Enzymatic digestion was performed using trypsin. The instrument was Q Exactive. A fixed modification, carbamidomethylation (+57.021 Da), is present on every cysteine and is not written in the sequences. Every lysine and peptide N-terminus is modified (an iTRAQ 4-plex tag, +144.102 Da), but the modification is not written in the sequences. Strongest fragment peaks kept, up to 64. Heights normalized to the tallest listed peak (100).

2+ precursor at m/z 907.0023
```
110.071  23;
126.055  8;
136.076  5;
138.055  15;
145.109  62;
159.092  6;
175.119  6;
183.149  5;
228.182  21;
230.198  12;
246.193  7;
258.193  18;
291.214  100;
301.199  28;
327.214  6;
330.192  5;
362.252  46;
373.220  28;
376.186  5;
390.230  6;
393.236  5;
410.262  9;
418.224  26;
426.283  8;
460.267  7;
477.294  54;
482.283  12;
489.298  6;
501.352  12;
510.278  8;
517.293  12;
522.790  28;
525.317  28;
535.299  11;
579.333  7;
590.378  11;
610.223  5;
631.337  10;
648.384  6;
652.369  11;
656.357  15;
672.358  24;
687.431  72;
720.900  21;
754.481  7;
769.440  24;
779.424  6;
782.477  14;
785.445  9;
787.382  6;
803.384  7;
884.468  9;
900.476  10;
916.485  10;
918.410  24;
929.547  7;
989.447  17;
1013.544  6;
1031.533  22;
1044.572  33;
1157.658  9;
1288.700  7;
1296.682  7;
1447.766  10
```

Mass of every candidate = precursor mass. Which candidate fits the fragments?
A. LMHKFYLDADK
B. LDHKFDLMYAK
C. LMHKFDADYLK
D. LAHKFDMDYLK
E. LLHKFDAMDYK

Answer: B

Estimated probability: 99%
Annotated peaks: {"291.214": "y1", "362.252": "y2", "525.317": "y3", "656.357": "y4", "769.440": "y5", "884.468": "y6", "1031.533": "y7", "652.369": "y8²⁺", "720.900": "y9²⁺", "258.193": "b1", "373.220": "b2", "510.278": "b3", "782.477": "b4", "929.547": "b5", "1044.572": "b6", "522.790": "b6²⁺", "1157.658": "b7", "579.333": "b7²⁺", "1288.700": "b8", "230.198": "a1", "482.283": "a3", "754.481": "a4", "376.186": "FDL internal", "410.262": "HK internal", "535.299": "KFD internal", "648.384": "KFDL internal", "672.358": "DHKF internal", "110.071": "imm(H)", "136.076": "imm(Y)", "145.109": "cleaved tag"}